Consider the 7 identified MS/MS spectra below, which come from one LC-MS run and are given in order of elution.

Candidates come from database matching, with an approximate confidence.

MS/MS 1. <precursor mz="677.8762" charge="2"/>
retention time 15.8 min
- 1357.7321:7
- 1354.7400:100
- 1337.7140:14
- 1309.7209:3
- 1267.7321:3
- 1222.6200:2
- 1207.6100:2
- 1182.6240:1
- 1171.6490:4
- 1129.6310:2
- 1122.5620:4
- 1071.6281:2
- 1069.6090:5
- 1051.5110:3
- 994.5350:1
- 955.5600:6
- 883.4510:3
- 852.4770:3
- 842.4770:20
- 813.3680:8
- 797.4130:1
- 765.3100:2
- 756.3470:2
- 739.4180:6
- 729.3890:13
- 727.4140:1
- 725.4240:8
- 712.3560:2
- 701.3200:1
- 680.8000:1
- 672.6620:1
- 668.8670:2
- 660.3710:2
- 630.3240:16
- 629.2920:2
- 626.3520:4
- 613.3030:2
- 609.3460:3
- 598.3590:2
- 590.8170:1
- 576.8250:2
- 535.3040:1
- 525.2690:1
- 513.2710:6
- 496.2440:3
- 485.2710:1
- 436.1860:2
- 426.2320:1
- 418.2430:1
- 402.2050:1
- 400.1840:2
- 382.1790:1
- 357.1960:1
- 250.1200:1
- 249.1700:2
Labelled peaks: y3 +KDR 418.2430, y5 +PD 630.3240, y6 +V 729.3890, y7 +L 842.4770, y8 +L 955.5600, y9 +N 1069.6090, y9++ 535.3040, b4 400.1840, b5 +L 513.2710, b6 +L 626.3520, b7 +V 725.4240, b11++ 590.8170, y5-NH3 613.3030, y10-H2O++ 576.8250, b4-H2O 382.1790, b5-NH3 496.2440, a5 485.2710, a6 598.3590, prec-H2O++ 668.8670, prec 1354.7400
Rank 1: SPTNLLVPDKDR [0.99]
Precursor error: +9.3 ppm | Intensity explained: 68% | Neutral mass: 1353.738 Da

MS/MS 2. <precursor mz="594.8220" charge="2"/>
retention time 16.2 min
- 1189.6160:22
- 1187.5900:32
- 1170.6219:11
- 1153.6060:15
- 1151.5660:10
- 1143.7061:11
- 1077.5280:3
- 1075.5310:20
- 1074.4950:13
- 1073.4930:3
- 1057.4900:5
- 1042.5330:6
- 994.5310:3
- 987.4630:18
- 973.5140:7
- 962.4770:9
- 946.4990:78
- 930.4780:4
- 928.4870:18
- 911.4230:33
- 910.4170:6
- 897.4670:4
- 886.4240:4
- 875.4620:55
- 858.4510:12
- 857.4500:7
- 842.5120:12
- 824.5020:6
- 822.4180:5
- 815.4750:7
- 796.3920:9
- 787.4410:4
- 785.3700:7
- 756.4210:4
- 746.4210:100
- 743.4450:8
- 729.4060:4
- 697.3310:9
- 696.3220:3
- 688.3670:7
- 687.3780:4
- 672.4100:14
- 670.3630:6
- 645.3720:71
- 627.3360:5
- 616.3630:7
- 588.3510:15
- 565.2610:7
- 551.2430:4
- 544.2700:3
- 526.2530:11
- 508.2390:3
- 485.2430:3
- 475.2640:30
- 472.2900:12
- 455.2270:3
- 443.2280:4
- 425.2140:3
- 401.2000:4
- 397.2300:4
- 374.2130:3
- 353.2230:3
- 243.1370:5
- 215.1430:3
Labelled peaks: y4 475.2640, y5 +I 588.3510, y6 +G 645.3720, y7 +T 746.4210, y8 +E 875.4620, y9 +A 946.4990, b2 +EL 243.1370, b5 +AET 544.2700, y7-NH3 729.4060, y8-H2O 857.4500, y8-NH3 858.4510, y9-H2O 928.4870, b4-H2O 425.2140, b5-H2O 526.2530, a2 215.1430
Rank 1: ELAETGINSVR [0.99]
Precursor error: +12.5 ppm | Intensity explained: 51% | Neutral mass: 1187.629 Da

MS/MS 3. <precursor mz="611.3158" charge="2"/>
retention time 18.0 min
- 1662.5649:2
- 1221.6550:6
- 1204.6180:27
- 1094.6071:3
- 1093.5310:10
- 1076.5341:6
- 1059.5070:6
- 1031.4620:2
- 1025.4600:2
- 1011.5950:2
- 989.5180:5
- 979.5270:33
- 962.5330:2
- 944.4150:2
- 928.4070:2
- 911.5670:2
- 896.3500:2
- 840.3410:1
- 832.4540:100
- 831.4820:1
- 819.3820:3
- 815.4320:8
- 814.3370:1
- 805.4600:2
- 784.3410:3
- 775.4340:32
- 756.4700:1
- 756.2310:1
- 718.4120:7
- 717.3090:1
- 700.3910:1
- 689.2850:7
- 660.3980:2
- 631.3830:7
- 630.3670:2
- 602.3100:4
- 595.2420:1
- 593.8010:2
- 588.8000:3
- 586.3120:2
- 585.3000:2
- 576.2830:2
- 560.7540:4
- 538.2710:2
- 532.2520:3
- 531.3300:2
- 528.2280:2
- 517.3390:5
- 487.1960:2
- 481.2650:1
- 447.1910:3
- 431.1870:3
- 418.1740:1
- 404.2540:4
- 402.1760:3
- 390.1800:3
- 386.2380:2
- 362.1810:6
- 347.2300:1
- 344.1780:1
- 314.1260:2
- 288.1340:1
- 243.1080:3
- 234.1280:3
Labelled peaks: y3 +SIK 347.2300, y4 +G 404.2540, y5 +I 517.3390, y6 +N 631.3830, y7 +S 718.4120, y8 +G 775.4340, y9 +G 832.4540, y10 +F 979.5270, b3 +GAN 243.1080, b4 +F 390.1800, b5 +G 447.1910, y4-H2O 386.2380, y7-H2O 700.3910, y9-NH3 815.4320, y10-H2O++ 481.2650, y11-NH3 1076.5341, y11-H2O++ 538.2710, b6-NH3 487.1960, b11-H2O 944.4150, a4 362.1810, prec-H2O++ 602.3100
Rank 1: GANFGGSNIGSIK [0.99]
Precursor error: +1.7 ppm | Intensity explained: 63% | Neutral mass: 1220.617 Da

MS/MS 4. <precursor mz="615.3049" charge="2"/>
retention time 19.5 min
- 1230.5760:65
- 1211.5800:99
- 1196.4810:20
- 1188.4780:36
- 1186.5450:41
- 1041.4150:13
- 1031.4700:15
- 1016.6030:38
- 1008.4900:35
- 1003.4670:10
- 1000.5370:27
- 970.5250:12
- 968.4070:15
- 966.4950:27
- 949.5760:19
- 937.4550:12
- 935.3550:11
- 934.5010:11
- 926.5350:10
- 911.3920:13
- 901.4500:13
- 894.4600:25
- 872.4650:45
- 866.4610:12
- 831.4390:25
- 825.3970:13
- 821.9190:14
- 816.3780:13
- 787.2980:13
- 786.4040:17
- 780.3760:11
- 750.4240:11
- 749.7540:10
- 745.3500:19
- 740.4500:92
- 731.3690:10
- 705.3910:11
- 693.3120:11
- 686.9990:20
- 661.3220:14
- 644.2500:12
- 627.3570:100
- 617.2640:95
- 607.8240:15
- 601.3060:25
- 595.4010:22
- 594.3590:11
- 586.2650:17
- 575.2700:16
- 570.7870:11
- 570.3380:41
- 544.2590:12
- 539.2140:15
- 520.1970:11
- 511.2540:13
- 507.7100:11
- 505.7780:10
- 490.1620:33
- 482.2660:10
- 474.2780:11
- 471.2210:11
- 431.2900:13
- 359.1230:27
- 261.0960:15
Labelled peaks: y5 570.3380, y6 +G 627.3570, y7 +I 740.4500, y9 +EM 1000.5370, b3 +DNE 359.1230, b4 +M 490.1620
Rank 1: DNEMIGPGIQR [0.99]
Precursor error: +6.7 ppm | Intensity explained: 22% | Neutral mass: 1228.595 Da

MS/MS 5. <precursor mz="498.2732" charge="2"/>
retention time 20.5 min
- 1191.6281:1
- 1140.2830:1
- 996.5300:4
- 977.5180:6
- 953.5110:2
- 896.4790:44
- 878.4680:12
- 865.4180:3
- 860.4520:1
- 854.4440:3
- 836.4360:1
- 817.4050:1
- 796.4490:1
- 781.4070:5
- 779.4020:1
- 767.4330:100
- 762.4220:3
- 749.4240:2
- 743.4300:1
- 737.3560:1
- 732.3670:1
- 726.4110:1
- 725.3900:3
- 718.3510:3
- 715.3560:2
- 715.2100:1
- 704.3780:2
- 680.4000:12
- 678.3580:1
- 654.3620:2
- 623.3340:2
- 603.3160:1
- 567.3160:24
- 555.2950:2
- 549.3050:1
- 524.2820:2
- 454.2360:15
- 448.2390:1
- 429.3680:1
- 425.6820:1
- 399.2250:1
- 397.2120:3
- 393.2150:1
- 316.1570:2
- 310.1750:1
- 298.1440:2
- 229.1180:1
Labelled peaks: y2 +YK 310.1750, y3 +S 397.2120, y4 +G 454.2360, y5 +L 567.3160, y6 +I 680.4000, y7 +S 767.4330, y8 +E 896.4790, b2 +VE 229.1180, y5-H2O 549.3050, y7-H2O 749.4240, y8-H2O 878.4680, b3-H2O 298.1440
Rank 1: VESILGSYK [0.99]
Precursor error: -1.7 ppm | Intensity explained: 77% | Neutral mass: 994.532 Da

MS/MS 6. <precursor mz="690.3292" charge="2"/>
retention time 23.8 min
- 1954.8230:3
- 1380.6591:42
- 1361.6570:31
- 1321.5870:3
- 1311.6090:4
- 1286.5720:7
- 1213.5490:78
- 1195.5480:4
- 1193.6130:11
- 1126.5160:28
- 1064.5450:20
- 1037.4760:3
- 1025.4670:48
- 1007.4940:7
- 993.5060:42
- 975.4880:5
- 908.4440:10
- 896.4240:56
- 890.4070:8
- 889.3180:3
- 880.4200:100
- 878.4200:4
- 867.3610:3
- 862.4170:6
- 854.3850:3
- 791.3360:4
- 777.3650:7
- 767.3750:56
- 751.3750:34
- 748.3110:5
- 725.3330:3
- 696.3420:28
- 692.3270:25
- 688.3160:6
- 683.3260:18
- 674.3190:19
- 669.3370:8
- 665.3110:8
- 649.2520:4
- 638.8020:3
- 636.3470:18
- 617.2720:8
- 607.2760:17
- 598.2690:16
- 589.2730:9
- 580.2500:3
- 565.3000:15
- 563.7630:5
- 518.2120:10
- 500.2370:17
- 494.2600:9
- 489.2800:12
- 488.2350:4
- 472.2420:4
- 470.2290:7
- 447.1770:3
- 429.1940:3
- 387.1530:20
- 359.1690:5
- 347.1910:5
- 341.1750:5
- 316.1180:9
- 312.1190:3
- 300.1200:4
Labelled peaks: y4 489.2800, y5 +F 636.3470, y6 +D 751.3750, y7 +E 880.4200, y8 +I 993.5060, y9 +A 1064.5450, b3 +ADE 316.1180, b4 +A 387.1530, b5 +I 500.2370, y7-H2O 862.4170, y8-H2O 975.4880, a5 472.2420
Rank 1: ADEAIEDFSVQR [0.99]
Precursor error: +5.3 ppm | Intensity explained: 30% | Neutral mass: 1378.644 Da

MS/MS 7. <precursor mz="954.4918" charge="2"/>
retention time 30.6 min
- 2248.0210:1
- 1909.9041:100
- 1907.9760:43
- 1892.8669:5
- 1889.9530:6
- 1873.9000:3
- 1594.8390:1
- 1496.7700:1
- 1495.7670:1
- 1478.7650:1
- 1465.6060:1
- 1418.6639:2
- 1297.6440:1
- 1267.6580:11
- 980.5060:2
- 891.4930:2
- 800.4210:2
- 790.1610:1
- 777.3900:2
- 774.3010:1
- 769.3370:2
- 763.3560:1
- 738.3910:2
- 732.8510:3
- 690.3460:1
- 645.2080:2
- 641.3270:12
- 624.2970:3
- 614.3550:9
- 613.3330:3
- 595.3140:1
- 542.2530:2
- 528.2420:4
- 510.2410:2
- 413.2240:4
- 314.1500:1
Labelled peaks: y6 614.3550, y8 +GE 800.4210, y12 1267.6580, y14 +DL 1495.7670, y15 +V 1594.8390, b3 +NQA 314.1500, b5 +VD 528.2420, b6 +L 641.3270, b7 +P 738.3910, b9 +EL 980.5060, y14-NH3 1478.7650, b6-NH3 624.2970, a6 613.3330, prec 1907.9760, y14 13C 1496.7700
Rank 1: NQAVDLPELQGEPADIAK [0.90]
Precursor error: +2.8 ppm | Intensity explained: 40% | Neutral mass: 1906.969 Da

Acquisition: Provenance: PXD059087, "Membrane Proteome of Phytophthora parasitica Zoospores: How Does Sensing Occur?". The biological material was derived from Phytophthora nicotianae. The study asks which membrane proteins of Phytophthora parasitica zoospores could mediate environmental sensing, and whether they are polarized between flagella and cell body. Flagella and cell bodies were separated by vortexing, enriched for membrane proteins, gel-fractionated into bands and analysed by label-free LC-MS/MS in four biological replicates per fraction. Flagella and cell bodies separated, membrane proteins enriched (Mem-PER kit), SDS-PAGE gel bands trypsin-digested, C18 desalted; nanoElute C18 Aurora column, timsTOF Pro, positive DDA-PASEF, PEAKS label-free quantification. The enzyme used for digestion was trypsin. The mass spectrometer used for acquisition was timsTOF Pro.